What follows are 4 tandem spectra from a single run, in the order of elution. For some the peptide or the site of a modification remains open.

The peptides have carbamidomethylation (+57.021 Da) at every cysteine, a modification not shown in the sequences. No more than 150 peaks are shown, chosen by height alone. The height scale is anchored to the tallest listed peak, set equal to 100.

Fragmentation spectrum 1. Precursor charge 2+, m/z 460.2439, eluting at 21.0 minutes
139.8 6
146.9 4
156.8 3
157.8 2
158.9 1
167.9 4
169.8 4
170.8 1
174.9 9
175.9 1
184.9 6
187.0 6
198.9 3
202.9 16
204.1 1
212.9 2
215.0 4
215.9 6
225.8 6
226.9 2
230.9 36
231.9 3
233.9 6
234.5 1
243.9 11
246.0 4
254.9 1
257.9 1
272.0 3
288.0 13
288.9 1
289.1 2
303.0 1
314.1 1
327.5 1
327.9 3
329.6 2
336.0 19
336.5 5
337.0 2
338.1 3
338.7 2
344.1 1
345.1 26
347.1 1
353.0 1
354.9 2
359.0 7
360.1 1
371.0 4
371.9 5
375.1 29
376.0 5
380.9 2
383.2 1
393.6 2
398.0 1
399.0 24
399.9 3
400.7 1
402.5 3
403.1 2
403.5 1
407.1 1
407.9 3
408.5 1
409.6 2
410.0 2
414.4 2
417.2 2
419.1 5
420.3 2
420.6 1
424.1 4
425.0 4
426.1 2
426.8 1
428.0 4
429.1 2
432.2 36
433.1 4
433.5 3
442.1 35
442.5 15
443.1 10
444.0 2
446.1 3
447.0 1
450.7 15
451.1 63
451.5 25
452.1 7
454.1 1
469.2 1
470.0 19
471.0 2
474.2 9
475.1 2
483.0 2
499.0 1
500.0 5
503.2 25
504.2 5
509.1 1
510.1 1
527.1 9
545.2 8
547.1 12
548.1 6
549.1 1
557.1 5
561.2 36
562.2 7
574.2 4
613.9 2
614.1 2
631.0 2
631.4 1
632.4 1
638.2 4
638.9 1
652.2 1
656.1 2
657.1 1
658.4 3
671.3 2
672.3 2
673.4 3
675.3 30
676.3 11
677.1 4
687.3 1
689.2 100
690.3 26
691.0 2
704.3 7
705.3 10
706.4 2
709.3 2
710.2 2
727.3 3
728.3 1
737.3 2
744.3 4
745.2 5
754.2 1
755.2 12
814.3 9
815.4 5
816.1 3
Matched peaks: y1 = 174.9, y2 = 288.0, y3 = 375.1, y4 = 474.2, y5 = 561.2, y6 = 689.2, y6^2 = 345.1, b2 = 230.9, b3 = 359.0, b4 = 446.1, b5 = 545.2, b7 = 745.2, y6-18 = 671.3, b2-18 = 212.9, b4-18 = 428.0, b5-18 = 527.1, b7-18 = 727.3, a2 = 202.9, prec-18^2 = 451.1, b3 isotope = 360.1, y3 isotope = 376.0, y4 isotope = 475.1, y5 isotope = 562.2, y6 isotope = 690.3, b7-18 isotope = 728.3
Top hit: TEQSVSIR
Estimated probability: 95%
Intensity explained: 41%
Neutral mass: 918.473 Da

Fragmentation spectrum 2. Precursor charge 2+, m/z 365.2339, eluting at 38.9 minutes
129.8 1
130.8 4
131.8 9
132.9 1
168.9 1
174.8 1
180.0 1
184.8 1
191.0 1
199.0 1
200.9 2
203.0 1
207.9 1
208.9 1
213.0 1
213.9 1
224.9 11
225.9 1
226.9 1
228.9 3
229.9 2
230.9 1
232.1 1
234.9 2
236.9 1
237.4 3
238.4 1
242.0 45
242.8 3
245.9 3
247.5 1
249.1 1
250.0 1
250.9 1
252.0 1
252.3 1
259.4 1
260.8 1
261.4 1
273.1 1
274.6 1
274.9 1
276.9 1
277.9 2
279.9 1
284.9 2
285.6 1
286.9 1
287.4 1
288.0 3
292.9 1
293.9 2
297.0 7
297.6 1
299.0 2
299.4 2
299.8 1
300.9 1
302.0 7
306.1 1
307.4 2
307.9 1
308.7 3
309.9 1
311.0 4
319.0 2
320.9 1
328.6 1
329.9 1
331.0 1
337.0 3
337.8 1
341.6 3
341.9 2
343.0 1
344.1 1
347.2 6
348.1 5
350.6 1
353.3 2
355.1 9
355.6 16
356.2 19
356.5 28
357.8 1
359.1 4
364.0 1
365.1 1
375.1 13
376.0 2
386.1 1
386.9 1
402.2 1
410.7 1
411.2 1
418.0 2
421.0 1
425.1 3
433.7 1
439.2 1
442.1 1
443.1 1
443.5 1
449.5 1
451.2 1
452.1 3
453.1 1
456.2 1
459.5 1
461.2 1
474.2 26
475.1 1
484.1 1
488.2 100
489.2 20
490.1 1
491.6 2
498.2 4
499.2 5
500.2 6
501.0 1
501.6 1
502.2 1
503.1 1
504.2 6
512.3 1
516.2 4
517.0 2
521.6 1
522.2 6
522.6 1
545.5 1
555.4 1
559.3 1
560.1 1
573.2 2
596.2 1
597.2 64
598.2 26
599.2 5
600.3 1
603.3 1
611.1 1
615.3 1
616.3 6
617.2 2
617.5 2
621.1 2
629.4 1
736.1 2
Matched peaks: y2 = 288.0, y3 = 375.1, y4 = 488.2, y6 = 616.3, y6^2 = 308.7, b3 = 242.0, b4 = 355.1, b4-18 = 337.0, prec-18^2 = 356.2, y3 isotope = 376.0, y4 isotope = 489.2, y6 isotope = 617.2
Top hit: LAGLSLR
Estimated probability: 50%
Neutral mass: 728.453 Da

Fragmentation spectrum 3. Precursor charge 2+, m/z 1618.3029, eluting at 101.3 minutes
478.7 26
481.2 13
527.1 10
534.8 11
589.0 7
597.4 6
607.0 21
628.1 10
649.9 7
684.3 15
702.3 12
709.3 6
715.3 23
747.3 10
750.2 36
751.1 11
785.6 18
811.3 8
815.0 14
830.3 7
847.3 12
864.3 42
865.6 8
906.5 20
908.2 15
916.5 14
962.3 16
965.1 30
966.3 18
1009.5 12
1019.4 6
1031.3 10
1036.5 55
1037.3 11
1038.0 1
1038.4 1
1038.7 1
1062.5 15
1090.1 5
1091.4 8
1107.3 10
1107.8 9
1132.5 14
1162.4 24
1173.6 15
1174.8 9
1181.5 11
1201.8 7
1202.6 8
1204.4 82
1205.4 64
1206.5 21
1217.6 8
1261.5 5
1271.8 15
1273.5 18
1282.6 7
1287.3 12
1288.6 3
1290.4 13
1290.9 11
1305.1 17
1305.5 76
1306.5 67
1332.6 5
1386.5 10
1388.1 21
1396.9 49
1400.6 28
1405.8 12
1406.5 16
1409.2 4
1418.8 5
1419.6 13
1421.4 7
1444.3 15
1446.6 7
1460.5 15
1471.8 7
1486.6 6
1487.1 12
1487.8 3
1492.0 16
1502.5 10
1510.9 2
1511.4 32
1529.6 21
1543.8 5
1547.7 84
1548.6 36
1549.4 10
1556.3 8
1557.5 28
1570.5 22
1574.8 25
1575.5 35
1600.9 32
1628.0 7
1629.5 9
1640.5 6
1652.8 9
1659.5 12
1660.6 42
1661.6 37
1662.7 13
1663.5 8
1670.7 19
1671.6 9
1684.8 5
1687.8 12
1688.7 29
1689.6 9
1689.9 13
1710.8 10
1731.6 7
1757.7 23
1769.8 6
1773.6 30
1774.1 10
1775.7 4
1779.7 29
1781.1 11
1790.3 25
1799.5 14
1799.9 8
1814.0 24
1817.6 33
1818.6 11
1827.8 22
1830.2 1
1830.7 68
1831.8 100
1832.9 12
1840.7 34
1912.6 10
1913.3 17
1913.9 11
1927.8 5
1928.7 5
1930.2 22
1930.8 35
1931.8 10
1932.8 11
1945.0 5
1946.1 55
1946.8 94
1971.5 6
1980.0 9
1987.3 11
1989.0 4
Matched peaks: no ion series assigned
Top hit: not identified
Neutral mass: 3234.591 Da

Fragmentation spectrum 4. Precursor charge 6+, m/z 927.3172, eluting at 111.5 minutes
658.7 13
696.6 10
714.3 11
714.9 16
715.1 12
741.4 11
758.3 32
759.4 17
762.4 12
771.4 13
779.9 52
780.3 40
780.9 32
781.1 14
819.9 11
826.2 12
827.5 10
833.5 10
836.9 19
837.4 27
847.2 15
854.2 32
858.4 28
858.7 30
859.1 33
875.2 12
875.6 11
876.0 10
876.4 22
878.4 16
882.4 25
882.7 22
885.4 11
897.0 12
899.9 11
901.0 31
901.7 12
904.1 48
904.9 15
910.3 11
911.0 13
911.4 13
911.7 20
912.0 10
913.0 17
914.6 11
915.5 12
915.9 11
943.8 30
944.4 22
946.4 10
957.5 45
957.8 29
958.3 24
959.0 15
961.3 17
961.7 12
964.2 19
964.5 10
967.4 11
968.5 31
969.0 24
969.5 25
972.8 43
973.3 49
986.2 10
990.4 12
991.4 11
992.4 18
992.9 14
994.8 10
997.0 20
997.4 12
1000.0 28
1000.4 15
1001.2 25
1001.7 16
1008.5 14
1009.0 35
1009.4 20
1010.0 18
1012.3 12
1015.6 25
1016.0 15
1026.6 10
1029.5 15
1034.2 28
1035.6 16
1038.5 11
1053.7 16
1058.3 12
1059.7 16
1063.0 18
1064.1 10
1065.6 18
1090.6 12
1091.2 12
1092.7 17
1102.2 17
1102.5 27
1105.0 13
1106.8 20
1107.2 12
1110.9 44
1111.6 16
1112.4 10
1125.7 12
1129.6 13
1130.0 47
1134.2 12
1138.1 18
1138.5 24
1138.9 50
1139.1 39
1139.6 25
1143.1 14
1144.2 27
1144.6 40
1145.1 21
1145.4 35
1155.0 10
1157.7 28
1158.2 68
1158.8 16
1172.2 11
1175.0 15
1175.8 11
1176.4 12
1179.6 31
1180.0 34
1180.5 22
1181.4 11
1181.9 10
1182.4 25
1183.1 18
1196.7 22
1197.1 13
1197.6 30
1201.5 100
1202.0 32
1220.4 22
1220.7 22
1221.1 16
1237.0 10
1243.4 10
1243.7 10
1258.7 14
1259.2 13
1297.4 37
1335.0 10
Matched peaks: no ion series assigned
Top hit: no peptide assigned
Neutral mass: 5557.860 Da

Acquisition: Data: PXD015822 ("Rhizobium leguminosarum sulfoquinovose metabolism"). Taxonomy: Rhizobium cf. leguminosarum. Conditions of this sample: material: whole cell lysate; treatment: sulfoquinovose. Protease: trypsin. Spectra from LTQ Orbitrap Elite, fragmentation method CID. MS2 resolution: low (0.5 m/z tolerance).